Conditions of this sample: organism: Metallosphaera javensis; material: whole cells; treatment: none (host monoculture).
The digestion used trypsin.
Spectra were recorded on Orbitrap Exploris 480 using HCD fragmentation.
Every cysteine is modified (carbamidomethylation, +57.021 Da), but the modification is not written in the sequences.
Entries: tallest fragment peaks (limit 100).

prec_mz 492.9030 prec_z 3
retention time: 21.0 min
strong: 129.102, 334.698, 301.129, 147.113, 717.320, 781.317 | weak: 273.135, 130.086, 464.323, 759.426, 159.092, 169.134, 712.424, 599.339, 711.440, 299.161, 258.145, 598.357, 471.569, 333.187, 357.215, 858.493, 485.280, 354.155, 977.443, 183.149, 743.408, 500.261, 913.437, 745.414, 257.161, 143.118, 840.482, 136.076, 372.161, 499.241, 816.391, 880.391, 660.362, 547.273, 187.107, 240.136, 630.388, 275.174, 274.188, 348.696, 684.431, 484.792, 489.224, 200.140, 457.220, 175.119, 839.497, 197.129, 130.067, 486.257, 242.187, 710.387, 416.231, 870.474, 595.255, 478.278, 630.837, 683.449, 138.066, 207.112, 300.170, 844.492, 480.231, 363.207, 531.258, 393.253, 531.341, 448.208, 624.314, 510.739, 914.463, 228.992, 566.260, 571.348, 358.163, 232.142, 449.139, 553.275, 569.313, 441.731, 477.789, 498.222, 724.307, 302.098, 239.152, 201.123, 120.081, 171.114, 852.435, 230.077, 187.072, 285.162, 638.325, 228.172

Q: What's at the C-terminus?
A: Lysine, i.e. K.

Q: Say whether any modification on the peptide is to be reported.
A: Affirmative: oxidation on M10.

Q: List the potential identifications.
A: HYAKPVGEDM[+15.9949]WK (almost certain)

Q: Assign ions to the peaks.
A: y1-H2O at 129.102, y1-NH3 at 130.086, immonium Y at 136.076, y1 at 147.113, immonium W at 159.092, a2 at 273.135, b5++ at 299.161, b2 at 301.129, int. GED at 302.098, y2 at 333.187, b6++ at 348.696, b3-H2O at 354.155, b3 at 372.161, y3-CH4SO at 416.231, b8++ at 441.731, prec-CH4SO+++ at 471.569, y3 at 480.231, y8++ at 489.224, int. PVGED at 498.222, b9++ at 499.241, b4 at 500.261, y4-CH4SO at 531.258, y9++ at 553.275, y4 at 595.255, y6-CH4SO at 717.320, y5 at 724.307, y6 at 781.317, y7-CH4SO at 816.391, y7 at 880.391, y8-CH4SO at 913.437, y8 at 977.443
Looks chimeric with: KLDEIIQK, charge 2, m/z 493.80; its peaks: b2 at 242.187, y2 at 275.174, b3 at 357.215, b4 at 486.257, b5 at 599.339, b6 at 712.424, y6 at 745.414, b7 at 840.482, y7 at 858.493